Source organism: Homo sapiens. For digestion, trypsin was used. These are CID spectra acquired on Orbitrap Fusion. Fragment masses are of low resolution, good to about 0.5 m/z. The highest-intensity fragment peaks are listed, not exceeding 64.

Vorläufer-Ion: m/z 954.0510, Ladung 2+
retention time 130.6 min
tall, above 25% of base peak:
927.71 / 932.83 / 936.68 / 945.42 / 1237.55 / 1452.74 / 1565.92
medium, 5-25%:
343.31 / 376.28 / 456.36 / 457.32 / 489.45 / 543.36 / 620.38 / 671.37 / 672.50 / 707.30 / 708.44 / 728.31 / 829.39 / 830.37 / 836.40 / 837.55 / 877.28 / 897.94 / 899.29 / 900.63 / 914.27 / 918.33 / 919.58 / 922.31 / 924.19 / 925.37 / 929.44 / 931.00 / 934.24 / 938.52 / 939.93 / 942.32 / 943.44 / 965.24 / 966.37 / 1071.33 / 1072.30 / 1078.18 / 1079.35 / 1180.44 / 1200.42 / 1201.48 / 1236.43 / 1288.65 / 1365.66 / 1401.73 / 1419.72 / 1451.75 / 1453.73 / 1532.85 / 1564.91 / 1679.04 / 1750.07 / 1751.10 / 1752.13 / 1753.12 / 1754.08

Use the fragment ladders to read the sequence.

From precursor m/z 954.0510 and charge 2+, the neutral mass comes to 1906.087 Da.

Series: y; read from: C-terminus; start: water plus a proton (19.018):
y1 376.28: +357.26 = K(+229.16)
y2 489.45: +113.17 = L/I
y3 620.38: +130.93 = M
y4 707.30: +86.92 = S
y5 836.40: +129.10 = E
y6 965.24: +128.84 = E
y? 1236.43: +271.19 = a gap (could be D + R, in either order)
y? 1451.75: +215.32 = a gap (could be N + T, or Q + S, in either order)
y? 1564.91: +113.16 = L/I
Intact peptide (MH+) less the final y ion: 342.18 = L/I with the terminal +229.16

Here is the b series, read from the N-terminus and starting from a proton (1.007):
b1 343.31: +342.30 = L/I with the terminal +229.16
b2 456.36: +113.05 = L/I
b3 543.36: +87.00 = S
b4 671.37: +128.01 = Q
b5 728.31: +56.94 = G
b6 829.39: +101.08 = T

From b 829.39, y 965.24 and the neutral mass: 113.47 = L/I

We match the spectrum to [+229.1629]-LISQGTIEESMLK[+229.1629], calculated mass 1906.085 Da. Note that the steps do not separate L from I.

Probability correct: 99%
Fragment matches: 343.31 = b1 | 376.28 = y1 | 456.36 = b2 | 457.32 = b2 M+1 | 489.45 = y2 | 543.36 = b3 | 620.38 = y3 | 671.37 = b4 | 707.30 = y4 | 728.31 = b5 | 829.39 = b6 | 830.37 = b6 M+1 | 836.40 = y5 | 945.42 = precursor-H2O²⁺ | 965.24 = y6 | 1236.43 = y9 | 1401.73 = b11-NH3 | 1451.75 = y11 | 1564.91 = y12